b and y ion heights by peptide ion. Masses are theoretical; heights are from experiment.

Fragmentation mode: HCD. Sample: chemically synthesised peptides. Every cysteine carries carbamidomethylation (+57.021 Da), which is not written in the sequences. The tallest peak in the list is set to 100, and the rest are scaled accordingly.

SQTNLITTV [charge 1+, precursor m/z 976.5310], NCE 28
859.452/6(b8) 758.404/12(b7) 657.357/28(b6) 544.273/100(b5) 431.188/17(b4) 317.146/7(b3) 219.134/3(y2) 216.098/25(b2)

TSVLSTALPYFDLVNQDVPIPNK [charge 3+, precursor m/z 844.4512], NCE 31
1758.906/2(y15) 1351.722/2(y12) 1123.611/6(y10) 1024.542/15(y9) 910.499/3(y8) 782.441/7(y7) 773.440/8(b8) 667.414/4(y6)
660.356/3(b7) 568.345/38(y5) 488.271/2(b5) 401.239/5(b4) 358.208/100(y3) 288.155/8(b3) 261.156/10(y2) 189.087/5(b2)
147.113/9(y1)

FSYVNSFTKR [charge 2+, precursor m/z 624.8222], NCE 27
1101.569/12(y9) 1074.526/1(b9) 1014.537/31(y8) 851.473/55(y7) 845.383/1(b7) 752.405/100(y6) 698.314/1(b6) 638.362/30(y5)
611.282/2(b5) 551.288/58(y9++) 507.772/83(y8++) 497.239/7(b4) 426.240/15(y7++) 404.262/9(y3) 398.171/28(b3) 376.706/5(y6++)
303.214/4(y2) 235.108/24(b2) 175.119/14(y1)

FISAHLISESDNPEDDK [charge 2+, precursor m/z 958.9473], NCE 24
1655.755/43(b15) 1361.607/81(y12) 1314.632/36(b12) 1248.523/73(y11) 1200.589/86(b11) 1135.439/59(y10) 782.456/83(b7) 749.836/100(y13++)
669.372/60(b6) 603.262/57(y5) 556.288/88(b5) 262.140/76(y2) 147.113/45(y1)